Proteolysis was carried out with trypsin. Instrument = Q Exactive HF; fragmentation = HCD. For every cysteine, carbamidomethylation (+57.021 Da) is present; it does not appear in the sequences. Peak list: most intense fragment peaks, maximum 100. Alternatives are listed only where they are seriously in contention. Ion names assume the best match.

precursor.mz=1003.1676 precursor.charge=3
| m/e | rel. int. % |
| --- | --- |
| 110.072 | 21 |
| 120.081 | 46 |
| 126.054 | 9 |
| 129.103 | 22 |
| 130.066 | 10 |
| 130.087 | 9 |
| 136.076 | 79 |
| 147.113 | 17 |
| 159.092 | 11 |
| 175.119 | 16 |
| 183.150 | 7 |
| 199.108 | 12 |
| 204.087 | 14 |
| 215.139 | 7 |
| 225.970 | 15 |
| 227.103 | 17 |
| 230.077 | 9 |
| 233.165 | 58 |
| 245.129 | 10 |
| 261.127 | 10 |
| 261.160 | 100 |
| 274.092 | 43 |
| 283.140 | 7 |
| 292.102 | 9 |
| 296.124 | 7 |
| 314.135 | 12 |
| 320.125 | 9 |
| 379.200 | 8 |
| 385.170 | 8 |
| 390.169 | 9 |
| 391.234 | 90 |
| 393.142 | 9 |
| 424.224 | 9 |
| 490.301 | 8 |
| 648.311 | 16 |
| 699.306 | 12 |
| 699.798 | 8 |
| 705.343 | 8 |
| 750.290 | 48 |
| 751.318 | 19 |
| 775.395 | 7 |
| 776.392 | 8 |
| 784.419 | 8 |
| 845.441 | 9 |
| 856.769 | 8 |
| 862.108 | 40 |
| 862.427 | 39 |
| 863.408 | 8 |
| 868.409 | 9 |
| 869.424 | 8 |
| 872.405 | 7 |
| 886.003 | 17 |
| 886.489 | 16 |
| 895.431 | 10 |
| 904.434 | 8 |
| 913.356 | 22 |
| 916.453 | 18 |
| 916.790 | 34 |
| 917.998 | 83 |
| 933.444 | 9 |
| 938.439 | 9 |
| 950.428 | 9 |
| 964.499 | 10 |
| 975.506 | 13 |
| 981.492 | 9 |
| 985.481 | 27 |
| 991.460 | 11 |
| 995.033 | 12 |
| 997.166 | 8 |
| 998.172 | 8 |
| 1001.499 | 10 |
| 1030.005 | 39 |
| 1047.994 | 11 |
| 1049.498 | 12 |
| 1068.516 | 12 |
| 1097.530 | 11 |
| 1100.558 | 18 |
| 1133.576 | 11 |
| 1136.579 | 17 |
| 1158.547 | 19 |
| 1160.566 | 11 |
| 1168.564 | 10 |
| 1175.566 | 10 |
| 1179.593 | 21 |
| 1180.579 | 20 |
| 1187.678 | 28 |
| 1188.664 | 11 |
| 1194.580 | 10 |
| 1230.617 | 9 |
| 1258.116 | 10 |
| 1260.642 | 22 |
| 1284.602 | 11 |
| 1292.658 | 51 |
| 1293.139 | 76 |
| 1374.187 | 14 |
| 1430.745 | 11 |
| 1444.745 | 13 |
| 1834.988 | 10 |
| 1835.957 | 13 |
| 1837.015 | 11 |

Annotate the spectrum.
ion	m/z
b(2)	261.160
y(3)	391.234
y(17) 2+	917.998
imm Y	136.076
a(2)	233.165
y(24) 2+	1292.658
imm F	120.081
y(25) 3+ isotope	916.790
y(11)	1187.678
y(1)-H2O	129.103
y(24)-CH4SO 2+	1260.642
imm H	110.072
y(22) 2+	1179.593
y(20) 2+	1100.558
y(25) 3+	916.453
y(1)	147.113
y(17)-CH4SO 2+	886.003
internal PGLHNE	648.311
y(25) 2+	1374.187
y(18) 2+	975.506
internal PES	314.135
y(17)	1834.988
b(8)	895.431
y(1)-NH3	130.087
internal YPE	390.169
b(17)-H2O 2+	950.428
b(3)	424.224
internal PESA	385.170
p-H2O 3+	997.166
y(14) 2+	784.419
y(4)	490.301
internal PES-H2O	296.124

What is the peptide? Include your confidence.
#1 LFYPESASYDPGLHNEPGALM[+15.9949]VLVPFK (0.99)